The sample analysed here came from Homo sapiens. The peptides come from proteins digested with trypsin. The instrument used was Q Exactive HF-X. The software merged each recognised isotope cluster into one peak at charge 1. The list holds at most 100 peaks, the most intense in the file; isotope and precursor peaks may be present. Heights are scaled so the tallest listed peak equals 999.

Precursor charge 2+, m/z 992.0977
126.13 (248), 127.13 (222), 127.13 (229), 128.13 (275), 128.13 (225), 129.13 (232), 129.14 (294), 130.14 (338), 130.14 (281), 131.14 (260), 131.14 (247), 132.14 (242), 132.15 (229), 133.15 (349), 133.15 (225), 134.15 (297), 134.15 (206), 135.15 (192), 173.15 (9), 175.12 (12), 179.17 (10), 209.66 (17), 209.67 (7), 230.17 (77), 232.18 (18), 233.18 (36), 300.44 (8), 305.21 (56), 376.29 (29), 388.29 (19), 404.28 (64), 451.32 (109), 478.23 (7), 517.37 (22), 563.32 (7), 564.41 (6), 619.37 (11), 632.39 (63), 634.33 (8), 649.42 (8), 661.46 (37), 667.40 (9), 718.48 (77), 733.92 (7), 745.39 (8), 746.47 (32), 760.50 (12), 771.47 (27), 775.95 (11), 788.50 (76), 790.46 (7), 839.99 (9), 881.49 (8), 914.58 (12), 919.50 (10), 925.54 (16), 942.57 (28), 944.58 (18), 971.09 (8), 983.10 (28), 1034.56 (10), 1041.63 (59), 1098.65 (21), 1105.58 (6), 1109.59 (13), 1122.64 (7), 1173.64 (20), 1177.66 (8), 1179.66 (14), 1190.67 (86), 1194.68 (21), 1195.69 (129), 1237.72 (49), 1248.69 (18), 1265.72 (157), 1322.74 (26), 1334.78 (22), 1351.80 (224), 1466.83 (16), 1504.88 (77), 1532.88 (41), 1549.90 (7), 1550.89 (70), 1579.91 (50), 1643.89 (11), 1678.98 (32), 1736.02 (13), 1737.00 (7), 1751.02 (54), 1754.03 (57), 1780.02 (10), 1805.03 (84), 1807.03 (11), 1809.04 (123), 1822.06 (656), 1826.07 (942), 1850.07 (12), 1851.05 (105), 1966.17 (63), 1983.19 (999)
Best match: [TMTpro]-VLDRPGPPEGPLK[TMTpro]
Estimated confidence: confident, 99%
Theoretical neutral mass: 1982.1810 Da
Precursor mass error: -0.1 ppm
Bonds covered: 11 of 12
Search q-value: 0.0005
Protein match: Titin (TTN, Q8WZ42)
Residues: 25725-25737
Protein's organism: Homo sapiens
Measured neutral mass: 1982.181 Da
Labelled peaks:
y1	451.32
y2	564.41
y3	661.46
y4	718.48
y6	944.58
y7	1041.63
y8	1098.65
y9	1195.69
y10	1351.80
y11	1466.83
y11++	733.92
y12	1579.91
y12++	790.46
b1	404.28
b2	517.37
b3	632.39
b4	788.50
b6	942.57
b9	1265.72
b10	1322.74
b12	1532.88
y10-NH3	1334.78
y10-H2O++	667.40
b4-NH3	771.47
b6-NH3	925.54
b9-NH3	1248.69
a1	376.29
a4	760.50
a6	914.58
a9	1237.72
a12	1504.88
parent-H2O++	983.10
parent	1983.19
int(PGPPE)	478.23
whole tag	305.21
tag reporter	126.13
tag reporter	127.13
tag reporter	127.13
tag reporter	128.13
tag reporter	128.13
tag reporter	129.13
tag reporter	129.14
tag reporter	130.14
tag reporter	130.14
tag reporter	131.14
tag reporter	131.14
tag reporter	132.14
tag reporter	132.15
tag reporter	133.15
tag reporter	133.15
tag reporter	134.15
tag reporter	134.15
tag reporter	135.15